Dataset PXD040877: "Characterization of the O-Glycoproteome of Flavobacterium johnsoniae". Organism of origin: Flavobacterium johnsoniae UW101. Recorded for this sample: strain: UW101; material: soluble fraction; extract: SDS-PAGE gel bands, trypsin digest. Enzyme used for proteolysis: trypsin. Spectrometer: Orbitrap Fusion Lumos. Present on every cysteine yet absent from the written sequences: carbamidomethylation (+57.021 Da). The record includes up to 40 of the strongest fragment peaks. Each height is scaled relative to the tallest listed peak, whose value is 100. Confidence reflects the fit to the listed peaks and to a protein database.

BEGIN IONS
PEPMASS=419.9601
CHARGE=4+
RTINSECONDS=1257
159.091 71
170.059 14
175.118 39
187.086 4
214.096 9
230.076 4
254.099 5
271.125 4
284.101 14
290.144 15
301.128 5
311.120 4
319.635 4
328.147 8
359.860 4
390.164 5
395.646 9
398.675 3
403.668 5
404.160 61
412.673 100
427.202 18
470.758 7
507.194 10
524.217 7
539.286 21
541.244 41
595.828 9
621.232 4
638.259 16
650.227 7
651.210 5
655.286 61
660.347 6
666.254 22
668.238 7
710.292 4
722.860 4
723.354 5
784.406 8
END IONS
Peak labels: 175.118 -> y1, 539.286 -> y8++, 595.828 -> y9++, 784.406 -> y6, 470.758 -> y7++, 660.347 -> y10++, 359.860 -> y8+++
Match: GADNELHRPVM[+15.9949]IH[+15.9949]R
Assignment confidence: very low, 25%
Runners-up: GADNELHRP[+15.9949]VM[+15.9949]IHR (very low, 10%)
Too few site-determining ions to place the modification firmly.